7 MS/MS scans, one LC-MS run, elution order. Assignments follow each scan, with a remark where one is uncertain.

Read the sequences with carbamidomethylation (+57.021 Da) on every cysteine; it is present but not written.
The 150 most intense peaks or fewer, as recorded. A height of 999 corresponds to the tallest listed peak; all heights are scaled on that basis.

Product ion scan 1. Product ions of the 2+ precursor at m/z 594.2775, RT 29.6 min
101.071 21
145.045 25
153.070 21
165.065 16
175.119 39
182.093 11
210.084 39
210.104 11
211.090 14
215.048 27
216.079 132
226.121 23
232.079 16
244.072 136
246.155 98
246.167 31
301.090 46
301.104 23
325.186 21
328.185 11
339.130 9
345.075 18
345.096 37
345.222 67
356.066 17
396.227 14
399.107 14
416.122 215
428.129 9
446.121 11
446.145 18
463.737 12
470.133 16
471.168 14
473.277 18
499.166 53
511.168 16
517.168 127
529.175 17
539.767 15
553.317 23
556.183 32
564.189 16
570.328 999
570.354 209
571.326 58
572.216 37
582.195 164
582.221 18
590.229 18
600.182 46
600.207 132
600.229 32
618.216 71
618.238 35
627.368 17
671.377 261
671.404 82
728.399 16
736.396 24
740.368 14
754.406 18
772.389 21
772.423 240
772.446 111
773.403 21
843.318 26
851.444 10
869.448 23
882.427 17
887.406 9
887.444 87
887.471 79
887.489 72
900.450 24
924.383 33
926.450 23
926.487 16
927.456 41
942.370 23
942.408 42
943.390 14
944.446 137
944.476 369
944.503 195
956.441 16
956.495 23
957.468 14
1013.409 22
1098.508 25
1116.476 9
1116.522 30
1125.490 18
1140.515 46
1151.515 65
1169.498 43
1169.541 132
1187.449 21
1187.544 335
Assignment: unidentified

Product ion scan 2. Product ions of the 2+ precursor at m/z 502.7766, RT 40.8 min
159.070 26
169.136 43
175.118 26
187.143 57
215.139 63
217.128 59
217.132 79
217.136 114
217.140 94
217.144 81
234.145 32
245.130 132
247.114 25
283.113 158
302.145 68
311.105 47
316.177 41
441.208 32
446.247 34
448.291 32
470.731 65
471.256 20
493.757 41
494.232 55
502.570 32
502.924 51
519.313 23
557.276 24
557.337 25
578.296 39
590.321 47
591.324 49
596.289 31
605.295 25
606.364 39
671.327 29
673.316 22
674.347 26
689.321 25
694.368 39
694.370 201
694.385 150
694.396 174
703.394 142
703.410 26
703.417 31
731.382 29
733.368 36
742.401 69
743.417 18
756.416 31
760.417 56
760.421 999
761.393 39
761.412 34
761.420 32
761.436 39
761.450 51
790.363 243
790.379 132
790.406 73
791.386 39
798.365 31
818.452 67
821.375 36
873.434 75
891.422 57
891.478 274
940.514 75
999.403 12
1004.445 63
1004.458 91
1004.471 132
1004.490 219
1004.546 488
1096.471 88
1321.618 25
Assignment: IMGPSASTIK
Confidence in the match: favoured, 75%
Peaks accounted for:
y5	519.313
y7	703.394
y8	760.421
y9	891.478
b2	245.130
b6	557.276
y8-H2O	742.401
y9-H2O	873.434
a2	217.136
precursor	1004.546
y8 isotope	761.420

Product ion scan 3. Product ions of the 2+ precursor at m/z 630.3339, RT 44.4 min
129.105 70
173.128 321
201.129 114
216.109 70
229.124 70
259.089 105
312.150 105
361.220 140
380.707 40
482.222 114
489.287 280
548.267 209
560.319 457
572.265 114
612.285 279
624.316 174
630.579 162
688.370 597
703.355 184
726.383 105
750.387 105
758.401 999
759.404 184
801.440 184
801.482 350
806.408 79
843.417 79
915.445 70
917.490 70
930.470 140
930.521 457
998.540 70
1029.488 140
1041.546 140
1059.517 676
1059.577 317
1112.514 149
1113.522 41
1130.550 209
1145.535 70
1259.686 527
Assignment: TVEELQAQVSR
Confidence in the match: favoured, 75%
Peaks accounted for:
y3	361.220
y4	489.287
y5	560.319
y6	688.370
y9-H2O	1041.546
b3-H2O	312.150
a2	173.128

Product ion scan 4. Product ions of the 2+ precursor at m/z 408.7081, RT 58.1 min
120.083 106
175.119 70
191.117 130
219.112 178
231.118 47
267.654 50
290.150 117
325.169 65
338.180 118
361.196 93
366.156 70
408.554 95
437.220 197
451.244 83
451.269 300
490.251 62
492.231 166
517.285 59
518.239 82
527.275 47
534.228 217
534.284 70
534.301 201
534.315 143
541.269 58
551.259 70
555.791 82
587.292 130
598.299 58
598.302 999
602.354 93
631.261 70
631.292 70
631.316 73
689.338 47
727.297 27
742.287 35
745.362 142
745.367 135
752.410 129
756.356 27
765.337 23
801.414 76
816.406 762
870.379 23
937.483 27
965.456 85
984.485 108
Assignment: no peptide assigned

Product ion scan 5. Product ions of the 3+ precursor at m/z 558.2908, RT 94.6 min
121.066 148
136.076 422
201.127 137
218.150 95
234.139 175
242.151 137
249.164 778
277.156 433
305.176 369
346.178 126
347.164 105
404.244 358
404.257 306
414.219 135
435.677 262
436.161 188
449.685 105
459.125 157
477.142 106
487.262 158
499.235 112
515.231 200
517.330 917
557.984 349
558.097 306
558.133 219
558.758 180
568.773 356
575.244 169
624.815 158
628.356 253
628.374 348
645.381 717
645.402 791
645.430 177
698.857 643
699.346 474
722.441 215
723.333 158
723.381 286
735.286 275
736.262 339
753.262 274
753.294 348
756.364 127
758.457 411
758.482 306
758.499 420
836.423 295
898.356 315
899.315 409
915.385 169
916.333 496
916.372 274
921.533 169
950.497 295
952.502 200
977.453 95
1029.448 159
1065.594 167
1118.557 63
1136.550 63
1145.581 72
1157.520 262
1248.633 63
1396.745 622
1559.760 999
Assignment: not identified

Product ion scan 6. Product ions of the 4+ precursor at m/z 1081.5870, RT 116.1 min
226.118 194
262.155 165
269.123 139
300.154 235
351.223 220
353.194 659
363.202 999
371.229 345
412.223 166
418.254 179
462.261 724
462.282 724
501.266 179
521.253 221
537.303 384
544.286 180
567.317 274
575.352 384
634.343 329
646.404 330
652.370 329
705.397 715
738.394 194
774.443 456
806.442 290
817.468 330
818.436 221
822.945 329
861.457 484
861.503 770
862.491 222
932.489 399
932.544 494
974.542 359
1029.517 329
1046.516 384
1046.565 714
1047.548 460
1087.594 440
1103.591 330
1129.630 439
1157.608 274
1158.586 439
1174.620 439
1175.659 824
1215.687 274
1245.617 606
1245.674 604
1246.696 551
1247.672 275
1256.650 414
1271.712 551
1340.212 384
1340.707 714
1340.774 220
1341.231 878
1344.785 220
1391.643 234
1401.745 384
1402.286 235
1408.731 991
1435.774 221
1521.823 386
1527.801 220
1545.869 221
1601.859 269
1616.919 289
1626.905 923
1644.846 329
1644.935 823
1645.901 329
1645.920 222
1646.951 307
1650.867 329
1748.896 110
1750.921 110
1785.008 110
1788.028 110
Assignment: not identified

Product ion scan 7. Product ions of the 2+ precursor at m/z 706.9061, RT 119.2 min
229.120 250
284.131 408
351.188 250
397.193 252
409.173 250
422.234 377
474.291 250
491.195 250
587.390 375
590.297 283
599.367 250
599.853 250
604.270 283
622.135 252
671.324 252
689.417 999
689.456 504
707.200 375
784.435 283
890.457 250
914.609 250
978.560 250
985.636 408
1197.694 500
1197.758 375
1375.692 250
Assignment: NTPDALTILISVR
Confidence in the match: favoured, 75%
Peaks accounted for:
y5	587.390
y8	914.609
y9	985.636
y11 2+	599.367

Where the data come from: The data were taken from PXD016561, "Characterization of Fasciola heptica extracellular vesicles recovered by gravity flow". The sample under study is from Fasciola hepatica. The study characterises the protein cargo of extracellular vesicles released in vitro by adult Fasciola hepatica and isolated by a gravity flow dialysis method, comparing it with vesicles from differential centrifugation, and tests their immunomodulatory effects on murine dendritic cells. The deposited data are a shotgun proteomics identification of the gravity-flow vesicles. The protease here was trypsin.